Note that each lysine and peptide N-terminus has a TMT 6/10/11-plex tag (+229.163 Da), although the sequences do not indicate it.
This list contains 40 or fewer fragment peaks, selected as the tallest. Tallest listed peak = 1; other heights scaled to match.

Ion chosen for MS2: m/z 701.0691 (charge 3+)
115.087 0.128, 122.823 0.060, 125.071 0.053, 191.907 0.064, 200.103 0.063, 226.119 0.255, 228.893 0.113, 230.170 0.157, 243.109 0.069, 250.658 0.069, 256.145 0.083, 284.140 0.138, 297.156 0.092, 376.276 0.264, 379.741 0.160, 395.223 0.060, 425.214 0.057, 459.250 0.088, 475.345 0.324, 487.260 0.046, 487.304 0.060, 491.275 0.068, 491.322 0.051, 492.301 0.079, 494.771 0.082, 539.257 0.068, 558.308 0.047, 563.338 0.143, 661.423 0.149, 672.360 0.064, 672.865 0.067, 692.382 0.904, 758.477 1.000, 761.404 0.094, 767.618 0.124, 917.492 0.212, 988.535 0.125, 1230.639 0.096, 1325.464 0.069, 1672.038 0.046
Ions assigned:
376.276	y1
475.345	y2
661.423	y3
758.477	y4
379.741	y4²⁺
492.301	b2
563.338	b3
692.382	b4
917.492	b6
988.535	b7
1230.639	b9
200.103	internal QA
226.119	internal PQ
243.109	internal QN
256.145	internal PW-CO
284.140	internal PW
297.156	internal PQA
425.214	internal PQAQ
539.257	internal PQAQN
230.170	whole tag
Call: VYAEPQAQNIPWVK [99%]
Elemental formula: C93[13C]8H155N21[15N]2O25
Calculated mass: 2100.1774 Da
Precursor error: +3.9 ppm
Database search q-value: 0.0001
Protein's organism: Lacticaseibacillus rhamnosus
Neutral mass: 2100.185 Da

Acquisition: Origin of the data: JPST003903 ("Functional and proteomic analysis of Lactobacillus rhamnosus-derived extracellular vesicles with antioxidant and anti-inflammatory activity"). Derived from Lacticaseibacillus rhamnosus. Recorded for this sample: strain: BS-Pro-8 (KCTC 15876BP); material: bacterial vesicles (extracellular vesicles and cell-derived vesicles, pooled); method: TMT 6-plex, nano-LC C18, Orbitrap Exploris 480; tmt channels: extracellular vesicles and cell-derived vesicles. The digesting enzyme was trypsin. Precursor fragmentation: HCD.